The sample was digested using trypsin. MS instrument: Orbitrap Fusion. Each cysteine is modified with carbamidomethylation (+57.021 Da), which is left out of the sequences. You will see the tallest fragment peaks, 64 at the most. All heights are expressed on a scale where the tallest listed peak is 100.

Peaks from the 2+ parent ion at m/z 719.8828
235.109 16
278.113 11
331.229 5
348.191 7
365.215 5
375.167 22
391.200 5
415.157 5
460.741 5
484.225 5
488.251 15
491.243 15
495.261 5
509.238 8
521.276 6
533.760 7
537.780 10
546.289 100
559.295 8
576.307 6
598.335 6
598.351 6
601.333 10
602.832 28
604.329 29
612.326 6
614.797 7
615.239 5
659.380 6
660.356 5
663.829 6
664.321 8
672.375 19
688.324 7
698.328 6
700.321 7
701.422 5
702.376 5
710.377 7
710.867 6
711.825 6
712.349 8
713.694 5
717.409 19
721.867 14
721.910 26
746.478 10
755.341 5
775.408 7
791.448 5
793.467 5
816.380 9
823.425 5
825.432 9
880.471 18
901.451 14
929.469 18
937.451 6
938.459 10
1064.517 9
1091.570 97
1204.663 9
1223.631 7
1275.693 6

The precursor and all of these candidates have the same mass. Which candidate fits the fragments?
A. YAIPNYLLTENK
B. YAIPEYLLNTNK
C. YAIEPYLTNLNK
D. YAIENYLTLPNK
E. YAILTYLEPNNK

A, peptide YAIPNYLLTENK.

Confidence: 99%
Fragment matches:
b2	235.109
internal NY	278.113
b3	348.191
internal PNY	375.167
internal NYL	391.200
internal IPNY	488.251
y4	491.243
y9-NH3 2+	537.780
y9 2+	546.289
b5	559.295
internal PNYLL	601.333
y10 2+	602.832
y5	604.329
internal PNYLLT	702.376
p-H2O 2+	710.867
y6	717.409
y7	880.471
y9	1091.570
y10	1204.663
y11	1275.693